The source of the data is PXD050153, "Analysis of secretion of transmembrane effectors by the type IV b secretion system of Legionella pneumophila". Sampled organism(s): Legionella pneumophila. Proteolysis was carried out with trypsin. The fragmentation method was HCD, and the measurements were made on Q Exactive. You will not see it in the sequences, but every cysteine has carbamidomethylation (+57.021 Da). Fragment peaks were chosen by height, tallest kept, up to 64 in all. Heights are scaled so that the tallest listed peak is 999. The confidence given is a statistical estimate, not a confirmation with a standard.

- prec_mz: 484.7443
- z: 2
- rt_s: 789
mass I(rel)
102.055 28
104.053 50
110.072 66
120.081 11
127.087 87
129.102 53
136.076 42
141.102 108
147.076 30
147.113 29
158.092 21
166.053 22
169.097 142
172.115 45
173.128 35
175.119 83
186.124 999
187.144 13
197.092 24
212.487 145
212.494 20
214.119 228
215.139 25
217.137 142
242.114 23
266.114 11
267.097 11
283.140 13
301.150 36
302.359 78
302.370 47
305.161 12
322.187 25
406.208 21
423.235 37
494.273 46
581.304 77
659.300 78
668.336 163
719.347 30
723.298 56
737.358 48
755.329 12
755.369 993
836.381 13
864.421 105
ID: NVSSSATFR (confidence 0.99)
Chemical formula: C40H65N13O15
Calculated mass: 967.4723 Da
Explained intensity: 65%
Bonds covered: 7 of 8
Identified fragments:
ion	m/z
y1	175.119
y2	322.187
y3	423.235
y4	494.273
y5	581.304
y6	668.336
y7	755.369
b2	214.119
b3	301.150
y1-NH3	158.092
y2-NH3	305.161
y3-NH3	406.208
y7-H2O	737.358
b2-NH3	197.092
b3-H2O	283.140
a2	186.124
immonium F	120.081